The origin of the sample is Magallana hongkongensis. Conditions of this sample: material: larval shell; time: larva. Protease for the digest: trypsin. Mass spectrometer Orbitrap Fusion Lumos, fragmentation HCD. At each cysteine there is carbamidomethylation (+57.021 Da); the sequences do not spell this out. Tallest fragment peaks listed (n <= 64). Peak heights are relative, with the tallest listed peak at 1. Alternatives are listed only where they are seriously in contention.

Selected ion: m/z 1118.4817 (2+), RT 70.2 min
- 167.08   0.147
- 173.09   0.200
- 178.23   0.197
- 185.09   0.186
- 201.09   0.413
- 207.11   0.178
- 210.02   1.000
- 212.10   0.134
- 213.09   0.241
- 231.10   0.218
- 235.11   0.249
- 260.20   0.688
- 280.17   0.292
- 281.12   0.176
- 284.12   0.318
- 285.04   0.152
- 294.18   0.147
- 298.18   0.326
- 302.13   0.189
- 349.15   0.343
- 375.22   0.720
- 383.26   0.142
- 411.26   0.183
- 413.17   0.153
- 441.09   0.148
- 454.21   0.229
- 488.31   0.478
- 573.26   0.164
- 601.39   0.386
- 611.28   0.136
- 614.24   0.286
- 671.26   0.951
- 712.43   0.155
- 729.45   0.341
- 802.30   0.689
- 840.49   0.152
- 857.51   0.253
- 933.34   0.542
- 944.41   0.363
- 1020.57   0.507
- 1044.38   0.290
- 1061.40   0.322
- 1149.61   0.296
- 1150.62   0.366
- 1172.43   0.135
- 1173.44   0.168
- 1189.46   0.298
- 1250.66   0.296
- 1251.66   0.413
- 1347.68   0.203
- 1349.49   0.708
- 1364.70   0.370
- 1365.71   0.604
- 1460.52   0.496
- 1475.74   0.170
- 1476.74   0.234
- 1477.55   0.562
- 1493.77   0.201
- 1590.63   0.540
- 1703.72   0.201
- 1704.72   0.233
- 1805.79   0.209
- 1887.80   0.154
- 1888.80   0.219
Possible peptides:
1. YANPSLLQCQQMMGCCFK [90%]
Chemical formula: C93H146N26O28S5 | Monoisotopic mass: 2234.9403 Da | Matched intensity: 44% | Residues whose order the peaks leave open: Y1-A2, P4-S5, F17-K18
Fragment matches:
* 207.11 = a2
* 235.11 = b2
* 280.17 = internal PSL-H2O
* 294.18 = y2
* 298.18 = internal PSL
* 349.15 = b3
* 411.26 = internal PSLL
* 454.21 = y3
* 614.24 = y4
* 671.26 = y5
* 802.30 = y6
* 933.34 = y7
* 944.41 = y15²⁺
* 1044.38 = y8-NH3
* 1061.40 = y8
* 1172.43 = y9-NH3
* 1173.44 = y9-NH3 13C
* 1189.46 = y9
* 1349.49 = y10
* 1460.52 = y11-NH3
* 1477.55 = y11
* 1590.63 = y12
* 1703.72 = y13
* 1704.72 = y13 13C
* 1887.80 = y15
* 1888.80 = y15 13C